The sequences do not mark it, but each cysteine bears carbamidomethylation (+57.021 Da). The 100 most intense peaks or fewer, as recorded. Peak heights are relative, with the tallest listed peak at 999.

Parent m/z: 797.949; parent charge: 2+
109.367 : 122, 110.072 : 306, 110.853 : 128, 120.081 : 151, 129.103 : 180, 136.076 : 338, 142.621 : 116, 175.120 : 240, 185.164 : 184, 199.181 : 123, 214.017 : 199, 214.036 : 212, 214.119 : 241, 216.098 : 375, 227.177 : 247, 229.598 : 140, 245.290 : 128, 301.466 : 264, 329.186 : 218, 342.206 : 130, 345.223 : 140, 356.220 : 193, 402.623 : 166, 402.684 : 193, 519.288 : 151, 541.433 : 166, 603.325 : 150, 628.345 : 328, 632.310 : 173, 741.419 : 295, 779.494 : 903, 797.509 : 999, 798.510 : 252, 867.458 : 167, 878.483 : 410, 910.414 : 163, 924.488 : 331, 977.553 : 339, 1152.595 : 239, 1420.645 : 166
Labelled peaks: 175.120 y1 +R, 345.223 y3 +VA, 628.345 y6 +APD, 741.419 y7 +L, 878.483 y8 +H, 977.553 y9 +V, 227.177 b2 +LL, 356.220 b3 +E, 519.288 b4 +Y, 199.181 a2, 110.072 imm. H, 136.076 imm. Y
Putative peptide: LLEYVVHLAPDVAR
Est. probability: 0.99
Molecular formula: C74H119N19O20
Calculated monoisotopic mass: 1593.8879 Da
Share of listed intensity explained: 31%
Bond coverage: 9 of 13
Measured neutral mass: 1593.883 Da

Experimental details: The sample comes from Sus scrofa domesticus. Digestion was done with trypsin. The instrument in this experiment was Q Exactive HF; ions were fragmented by HCD.